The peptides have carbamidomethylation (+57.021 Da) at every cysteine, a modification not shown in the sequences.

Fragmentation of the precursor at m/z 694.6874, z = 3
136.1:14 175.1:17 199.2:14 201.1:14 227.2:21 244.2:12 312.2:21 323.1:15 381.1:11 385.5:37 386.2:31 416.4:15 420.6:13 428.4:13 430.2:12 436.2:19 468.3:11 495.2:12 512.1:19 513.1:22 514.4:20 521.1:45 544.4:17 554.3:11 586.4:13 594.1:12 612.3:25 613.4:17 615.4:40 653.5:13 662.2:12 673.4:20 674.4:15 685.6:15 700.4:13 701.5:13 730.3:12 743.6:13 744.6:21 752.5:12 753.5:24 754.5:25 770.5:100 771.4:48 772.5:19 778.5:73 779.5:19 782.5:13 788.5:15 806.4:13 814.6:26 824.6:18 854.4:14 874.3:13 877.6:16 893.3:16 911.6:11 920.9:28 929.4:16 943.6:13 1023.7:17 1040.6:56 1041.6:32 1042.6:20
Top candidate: AEANVSADLTSPGVPSSAPVGR (confidence 0.90)
Molecular formula: C87H144N26O33; Calculated monoisotopic mass: 2081.0389 Da; Error: +0.7 ppm; Backbone bonds with an ion: 8 of 21; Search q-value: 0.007; From protein: Helicase associated domain (Ha2) protein (TGME49_318440, A0A125YMN8); Protein positions: 41-62; Protein's organism: Toxoplasma gondii; Precursor neutral mass: 2081.040 Da
Interpreted peaks: y1 = 175.1, b2 = 201.1, a3 = 244.2, b4 = 386.2, y4 = 428.4, b5-NH3 = 468.3, b6-H2O = 554.3, y6 = 586.4, y7 = 673.4, y8-H2O = 752.5, y8-NH3 = 753.5, y8 = 770.5, y8 iso1 = 771.4, b9-NH3 = 854.4, y11 = 1023.7

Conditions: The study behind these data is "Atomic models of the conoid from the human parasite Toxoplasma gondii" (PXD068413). Taxon: Toxoplasma gondii. For digestion, trypsin was used. The experiment used Orbitrap Eclipse as its mass spectrometer. Low-resolution MS/MS; allow 0.5 m/z on fragment masses.